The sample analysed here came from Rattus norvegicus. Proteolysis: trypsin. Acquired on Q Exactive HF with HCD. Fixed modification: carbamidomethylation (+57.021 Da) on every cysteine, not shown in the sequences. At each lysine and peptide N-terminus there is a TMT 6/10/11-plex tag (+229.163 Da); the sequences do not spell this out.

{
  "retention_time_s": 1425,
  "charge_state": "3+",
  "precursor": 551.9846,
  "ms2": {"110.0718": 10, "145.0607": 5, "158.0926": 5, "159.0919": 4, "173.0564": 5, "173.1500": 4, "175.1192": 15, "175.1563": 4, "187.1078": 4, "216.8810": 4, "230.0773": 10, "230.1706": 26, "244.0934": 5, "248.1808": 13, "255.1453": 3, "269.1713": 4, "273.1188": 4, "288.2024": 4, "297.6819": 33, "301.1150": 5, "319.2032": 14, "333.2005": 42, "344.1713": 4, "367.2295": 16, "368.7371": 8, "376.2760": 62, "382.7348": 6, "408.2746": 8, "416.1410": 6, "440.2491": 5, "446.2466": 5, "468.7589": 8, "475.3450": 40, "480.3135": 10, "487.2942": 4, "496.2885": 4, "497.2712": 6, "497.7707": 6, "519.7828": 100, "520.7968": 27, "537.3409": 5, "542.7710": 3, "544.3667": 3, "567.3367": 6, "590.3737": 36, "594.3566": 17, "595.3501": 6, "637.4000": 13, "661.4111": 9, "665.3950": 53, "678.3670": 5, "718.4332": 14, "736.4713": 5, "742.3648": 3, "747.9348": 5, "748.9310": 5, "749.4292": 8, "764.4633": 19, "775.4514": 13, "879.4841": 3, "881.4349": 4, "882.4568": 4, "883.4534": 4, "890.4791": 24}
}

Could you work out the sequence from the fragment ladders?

For precursor m/z 551.9846 and charge 3+: neutral mass 1652.932 Da.

y-ion ladder, read starting at the C-terminus, from H2O plus a proton (19.018):
y1 376.2760: +357.2582 = K(+229.16)
y2 475.3450: +99.0690 = V
y3 590.3737: +115.0287 = D
y4 661.4111: +71.0374 = A
y5 718.4332: +57.0221 = G
y6 775.4514: +57.0182 = G
y7 890.4791: +115.0277 = possibly D
End of the y ladder to MH+: 763.46 = a gap, left open

We read the b series from the N-terminus, starting from a proton (1.007):
b1 367.2295: +366.2222 = H with the terminal +229.16
b2 480.3135: +113.0840 = L/I
b3 537.3409: +57.0274 = G
b4 594.3566: +57.0157 = G
b5 665.3950: +71.0384 = A
b6 764.4633: +99.0683 = V
b7 879.4841: +115.0208 = possibly D

So far the sequence reads HLGGAV<115.0208>GGADVK, with masses in place of the unread parts. Read L as L or I.

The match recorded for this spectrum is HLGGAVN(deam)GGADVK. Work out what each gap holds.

115.0208 = N(deam) (calculated 115.027)
Its calculated mass is 1652.925 Da, and the precursor gives 1652.932.

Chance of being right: 99%
Annotation:
H immonium	110.0718
int. N(deam)G-CO	145.0607
int. N(deam)G	173.0564
int. N(deam)GG	230.0773
intact tag	230.1706
int. GAD	244.0934
b3(2+)	269.1713
b4(2+)	297.6819
int. N(deam)GGA	301.1150
b5(2+)	333.2005
b1	367.2295
y1	376.2760
b6(2+)	382.7348
b7(2+)	440.2491
b8(2+)	468.7589
y2	475.3450
b2	480.3135
b9(2+)	497.2712
b9(2+) 13C	497.7707
b3	537.3409
y3	590.3737
b4	594.3566
a5	637.4000
y4	661.4111
b5	665.3950
y5	718.4332
a6	736.4713
b6	764.4633
y6	775.4514
b7	879.4841
y7	890.4791